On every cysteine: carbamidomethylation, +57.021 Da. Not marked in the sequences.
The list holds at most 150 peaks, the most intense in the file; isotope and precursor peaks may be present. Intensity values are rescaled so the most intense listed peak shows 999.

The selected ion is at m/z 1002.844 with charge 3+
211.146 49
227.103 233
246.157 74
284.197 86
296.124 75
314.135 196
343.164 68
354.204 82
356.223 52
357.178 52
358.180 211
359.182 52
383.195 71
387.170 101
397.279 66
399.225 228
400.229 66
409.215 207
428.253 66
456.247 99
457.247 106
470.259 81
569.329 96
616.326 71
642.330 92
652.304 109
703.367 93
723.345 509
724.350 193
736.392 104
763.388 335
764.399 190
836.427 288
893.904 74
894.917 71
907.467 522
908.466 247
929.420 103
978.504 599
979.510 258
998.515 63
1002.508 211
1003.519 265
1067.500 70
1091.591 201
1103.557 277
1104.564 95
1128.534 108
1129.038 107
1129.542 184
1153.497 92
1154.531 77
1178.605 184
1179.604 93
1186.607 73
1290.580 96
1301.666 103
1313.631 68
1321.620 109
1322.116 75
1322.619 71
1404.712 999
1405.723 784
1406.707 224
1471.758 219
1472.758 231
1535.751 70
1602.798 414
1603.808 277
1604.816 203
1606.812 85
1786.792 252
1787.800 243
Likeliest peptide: VWGLQHPGLDPTVAMPESLAALAQDYAR (prob. 99%)
Modifications: none
Chemical formula: C135H208N36O40S
Calculated mass: 3005.5069 Da
Cleavages seen: 14 of 27
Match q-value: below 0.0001
Species: Paracoccus denitrificans
Neutral mass: 3005.510 Da
Residues the ladder does not order: V1-D10, P11-T12, P16-E17, Q24-D25, A27-R28
Matched peaks:
* 1404.712 = y13
* 1405.723 = y13 isotope
* 978.504 = y9
* 907.467 = y8
* 723.345 = y6
* 1602.798 = b15
* 836.427 = y7
* 1603.808 = b15 isotope
* 1103.557 = b10
* 979.510 = y9 isotope
* 908.466 = y8 isotope
* 227.103 = internal PE
* 1472.758 = b14 isotope
* 1471.758 = b14
* 409.215 = y3
* 1604.816 = b15 2nd isotope
* 1091.591 = y10
* 314.135 = internal DPT
* 724.350 = y6 isotope
* 1178.605 = y11
* 652.304 = y5
* 736.392 = b14^2+
* 1301.666 = b12
* 1104.564 = b10 isotope
* 703.367 = b6-18
* 1179.604 = y11 isotope
* 642.330 = b12-18^2+
* 1606.812 = y15
* 296.124 = internal DPT-18
* 246.157 = y2
* 383.195 = internal PGLD
* 1535.751 = y14

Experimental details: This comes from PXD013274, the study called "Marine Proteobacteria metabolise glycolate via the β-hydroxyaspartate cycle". The sample material stems from Paracoccus denitrificans PD1222. Recorded for this sample: strain: PD1222; material: cells; time: mid-exponential phase; extract: SDS lysate, tryptic peptides (SP3). Enzyme: trypsin. Acquisition instrument: Q Exactive.